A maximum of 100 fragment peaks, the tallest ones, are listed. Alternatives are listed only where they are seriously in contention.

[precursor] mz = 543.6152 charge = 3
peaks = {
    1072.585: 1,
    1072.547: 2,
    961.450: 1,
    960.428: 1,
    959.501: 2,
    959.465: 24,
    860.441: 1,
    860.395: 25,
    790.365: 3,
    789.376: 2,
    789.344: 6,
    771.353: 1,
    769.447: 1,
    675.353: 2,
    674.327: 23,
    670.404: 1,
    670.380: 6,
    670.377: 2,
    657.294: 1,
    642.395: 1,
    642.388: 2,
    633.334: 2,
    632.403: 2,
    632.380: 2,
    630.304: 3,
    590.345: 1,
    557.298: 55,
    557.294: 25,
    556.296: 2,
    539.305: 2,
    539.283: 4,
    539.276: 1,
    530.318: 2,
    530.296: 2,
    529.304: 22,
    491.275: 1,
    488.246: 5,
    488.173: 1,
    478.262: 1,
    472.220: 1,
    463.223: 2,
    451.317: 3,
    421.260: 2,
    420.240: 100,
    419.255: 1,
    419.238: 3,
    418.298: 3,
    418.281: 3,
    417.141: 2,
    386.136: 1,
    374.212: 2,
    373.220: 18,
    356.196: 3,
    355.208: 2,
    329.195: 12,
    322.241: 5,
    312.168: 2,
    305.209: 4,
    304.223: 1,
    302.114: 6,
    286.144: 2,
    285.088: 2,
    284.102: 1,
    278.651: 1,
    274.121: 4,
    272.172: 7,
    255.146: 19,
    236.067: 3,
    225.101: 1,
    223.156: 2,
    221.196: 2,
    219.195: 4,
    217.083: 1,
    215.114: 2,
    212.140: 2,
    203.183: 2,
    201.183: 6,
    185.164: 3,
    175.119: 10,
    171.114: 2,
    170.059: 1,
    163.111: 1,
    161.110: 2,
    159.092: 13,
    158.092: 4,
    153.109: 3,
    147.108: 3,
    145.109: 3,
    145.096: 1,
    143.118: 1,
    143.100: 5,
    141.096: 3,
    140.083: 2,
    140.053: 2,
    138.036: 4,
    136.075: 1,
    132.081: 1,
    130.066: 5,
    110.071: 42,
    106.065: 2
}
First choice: [iTRAQ8plex]-DHIVADWDTPR, confident, 99%
Modifications: an iTRAQ 8-plex tag on the N-terminus; Formula: C65[13C]7H109N20[15N]O22; Calculated monoisotopic mass: 1627.8261 Da; Precursor error: -1.4 ppm; Matched intensity: 69%; Cleavages seen: 10 of 10; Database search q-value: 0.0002; Observed mass: 1627.824 Da; Order not shown by the fragments: none
Annotated peaks:
imm. H	110.071
int(VA-CO)	143.118
y1-NH3	158.092
imm. W	159.092
int(VA)	171.114
y1	175.119
int(DT)	217.083
y2-NH3	255.146
y2	272.172
int(DW-CO)	274.121
int(DW)	302.114
y3-H2O	355.208
y3-NH3	356.196
y3	373.220
int(DWD)	417.141
b1	420.240
int(VADW)	472.220
b6 2+	478.262
y4	488.246
a2	529.304
b2-H2O	539.283
b2	557.298
a3	642.388
y5-NH3	657.294
b3	670.380
y5	674.327
b4	769.447
y6	789.344
y7	860.395
y8	959.465
y9	1072.547

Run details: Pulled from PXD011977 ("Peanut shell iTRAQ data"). Taxonomy: Arachis hypogaea. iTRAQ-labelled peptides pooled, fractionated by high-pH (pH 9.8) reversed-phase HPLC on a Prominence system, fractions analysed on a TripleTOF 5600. Sample details: run type: fraction series; material: shell; extract: high-pH reversed-phase peptide fraction; itraq channels: mixed treatment conditions. Proteolysis: trypsin. Tandem mass spectra were obtained on TripleTOF 5600.